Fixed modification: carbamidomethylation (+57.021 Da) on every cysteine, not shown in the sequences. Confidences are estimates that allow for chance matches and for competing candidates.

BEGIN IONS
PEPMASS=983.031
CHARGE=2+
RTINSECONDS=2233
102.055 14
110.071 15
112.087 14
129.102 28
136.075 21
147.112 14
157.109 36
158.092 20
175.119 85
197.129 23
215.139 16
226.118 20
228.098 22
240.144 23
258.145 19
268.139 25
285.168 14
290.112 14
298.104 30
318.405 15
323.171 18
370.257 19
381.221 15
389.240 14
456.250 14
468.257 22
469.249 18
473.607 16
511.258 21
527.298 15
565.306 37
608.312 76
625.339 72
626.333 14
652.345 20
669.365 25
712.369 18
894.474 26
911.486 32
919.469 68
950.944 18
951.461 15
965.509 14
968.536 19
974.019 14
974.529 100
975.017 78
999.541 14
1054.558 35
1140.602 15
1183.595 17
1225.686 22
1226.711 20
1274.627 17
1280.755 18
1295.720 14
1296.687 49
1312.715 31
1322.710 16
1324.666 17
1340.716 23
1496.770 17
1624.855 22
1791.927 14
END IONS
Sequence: RQLAAELEAASLSPPGAQR (confidence 99%)
Modified residues: none
Monoisotopic mass: 1964.0439 Da
Stretches of unproven order: R1-Q2, L3-A4, A5-E6, A9-S11, P14-Q18
Assigned peaks:
175.119	y1+
625.339	y6+
712.369	y7+
1054.558	y11+
1183.595	y12+
1296.687	y13+
1496.770	y15+
285.168	b2+
669.365	b6+
911.486	b8+
1140.602	b11+
1340.716	b13+
157.109	y1-H2O+
158.092	y1-NH3+
511.258	y5-NH3+
608.312	y6-NH3+
1791.927	y18-NH3+
268.139	b2-NH3+
381.221	b3-NH3+
652.345	b6-NH3+
894.474	b8-NH3+
965.509	b9-NH3+
1322.710	b13-H2O+
370.257	a3+
1312.715	a13+
974.019	prec-H2O++
974.529	prec-NH3++
226.118	internal PGA
323.171	internal PPGA
102.055	immonium E
112.087	immonium R-NH3

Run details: The sample: run type: standard. These are HCD spectra. The peptides are synthetic standards.